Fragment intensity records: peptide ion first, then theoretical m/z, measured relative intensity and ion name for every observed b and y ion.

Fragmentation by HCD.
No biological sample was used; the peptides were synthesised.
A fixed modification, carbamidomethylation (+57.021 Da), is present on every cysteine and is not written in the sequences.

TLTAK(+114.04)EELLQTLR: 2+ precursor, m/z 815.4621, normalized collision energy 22
175.119 11 y1
215.139 10 b2
288.203 9 y2
316.187 7 b3
387.224 3 b4
389.251 21 y3
517.309 22 y4
622.354 13 y9(2+)
629.362 20 b5
630.393 20 y5
657.872 25 y10(2+)
708.396 100 y11(2+)
743.477 14 y6
764.938 4 y12(2+)
872.520 20 y7
887.447 9 b7
1000.531 14 b8
1001.563 41 y8
1113.615 17 b9
1241.674 13 b10
1243.700 15 y9
1314.738 8 y10
1342.721 3 b11
1415.785 8 y11
1455.805 5 b12

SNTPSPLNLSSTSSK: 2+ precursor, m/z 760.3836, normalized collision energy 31
147.113 4 y1
202.082 66 b2
234.145 5 y2
303.130 29 b3
321.177 7 y3
412.211 1 y8(2+)
422.225 7 y4
487.215 2 b5
509.257 14 y5
517.280 62 y10(2+)
560.796 13 y11(2+)
596.289 30 y6
609.322 45 y12(2+)
659.846 21 y13(2+)
709.373 19 y7
823.416 37 y8
936.500 11 y9
1033.552 90 y10
1120.584 29 y11
1217.637 100 y12
1318.685 5 y13

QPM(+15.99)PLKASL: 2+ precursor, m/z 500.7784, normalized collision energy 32
132.102 43 y1
219.134 70 y2
226.119 5 b2
266.179 2 y5(2+)
290.171 7 y3
314.705 8 y6(2+)
373.154 2 b3
388.223 7 y7(2+)
418.266 58 y4
435.231 22 b8(2+)
436.749 13 y8(2+)
531.350 13 y5
583.291 5 b5
628.403 100 y6
775.438 14 y7
869.455 2 b8

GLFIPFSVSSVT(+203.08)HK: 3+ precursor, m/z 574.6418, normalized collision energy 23
147.113 1 y1
171.113 20 b2
318.181 100 b3
431.265 32 b4
528.318 1 b5
646.330 94 y10(2+)
702.872 29 y11(2+)
776.406 21 y12(2+)
1291.653 2 y10

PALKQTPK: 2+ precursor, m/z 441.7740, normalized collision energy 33
147.113 43 y1
169.097 100 b2
244.166 79 y2
282.181 22 b3
301.187 14 y5(2+)
345.213 36 y3
357.729 13 y6(2+)
393.248 40 y7(2+)
410.276 10 b4
473.272 28 y4
538.335 11 b5
601.367 61 y5
639.382 23 b6
714.451 87 y6
736.435 3 b7
785.488 95 y7

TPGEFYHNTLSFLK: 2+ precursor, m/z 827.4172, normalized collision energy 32
147.113 75 y1
199.108 31 b2
256.129 37 b3
260.197 67 y2
385.172 49 b4
407.265 34 y3
473.706 23 b8(2+)
480.269 16 y8(2+)
494.297 39 y4
524.230 21 b9(2+)
607.381 21 y5
624.288 23 b11(2+)
699.856 13 y11(2+)
708.429 24 y6
728.367 34 y12(2+)
776.893 100 y13(2+)
822.472 54 y7
959.531 61 y8
1047.453 16 b9
1122.594 35 y9
1247.569 13 b11
1269.663 34 y10
1398.705 12 y11
1455.727 28 y12

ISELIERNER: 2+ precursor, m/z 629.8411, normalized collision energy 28
175.119 97 y1
201.123 19 b2
304.162 5 y2
330.166 39 b3
352.178 3 y5(2+)
408.720 4 y6(2+)
418.204 13 y3
443.250 33 b4
465.262 100 y7(2+)
529.783 17 y8(2+)
556.334 5 b5
573.299 31 y9(2+)
574.306 34 y4
685.377 11 b6
703.348 7 y5
841.478 12 b7
955.521 3 b8
1084.563 80 b9

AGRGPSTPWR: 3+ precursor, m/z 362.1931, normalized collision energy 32
129.066 2 b2
171.598 4 b4(2+)
175.119 43 y1
220.124 2 b5(2+)
229.629 30 y3(2+)
263.640 1 b6(2+)
285.167 9 b3
342.188 26 b4
361.198 39 y2
362.690 2 b8(2+)
372.195 1 y6(2+)
439.241 2 b5
458.251 100 y3
507.267 5 y9(2+)
526.273 13 b6
559.299 4 y4
627.321 3 b7
646.331 4 y5

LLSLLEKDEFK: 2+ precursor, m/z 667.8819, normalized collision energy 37
147.113 42 y1
227.175 100 b2
294.181 50 y2
314.207 78 b3
423.224 19 y3
427.292 9 b4
454.740 13 y7(2+)
511.282 8 y8(2+)
538.251 47 y4
540.376 2 b5
554.798 16 y9(2+)
611.340 9 y10(2+)
666.346 57 y5
795.388 65 y6
908.472 70 y7
912.540 7 b8
1021.556 19 y8
1041.583 4 b9
1108.589 75 y9
1221.672 7 y10

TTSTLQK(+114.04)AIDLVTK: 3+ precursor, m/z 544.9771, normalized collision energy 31
147.113 56 y1
203.103 64 b2
248.160 49 y2
347.229 44 y3
460.313 30 y4
501.303 31 y8(2+)
504.266 9 b5
565.332 27 y9(2+)
575.340 56 y5
621.874 34 y10(2+)
672.398 28 y11(2+)
688.424 84 y6
715.914 79 y12(2+)
759.461 100 y7
766.438 12 y13(2+)
1001.599 57 y8

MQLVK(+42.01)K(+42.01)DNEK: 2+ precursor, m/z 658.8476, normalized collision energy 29
147.113 5 y1
260.106 100 b2
276.155 3 y2
373.190 47 b3
390.198 11 y3
423.222 6 y6(2+)
472.259 7 b4
472.756 6 y7(2+)
505.225 18 y4
529.298 13 y8(2+)
593.327 4 y9(2+)
642.364 3 b5
675.331 37 y5
812.470 1 b6
845.436 77 y6
927.497 2 b7
944.505 66 y7
1057.589 88 y8
1185.647 4 y9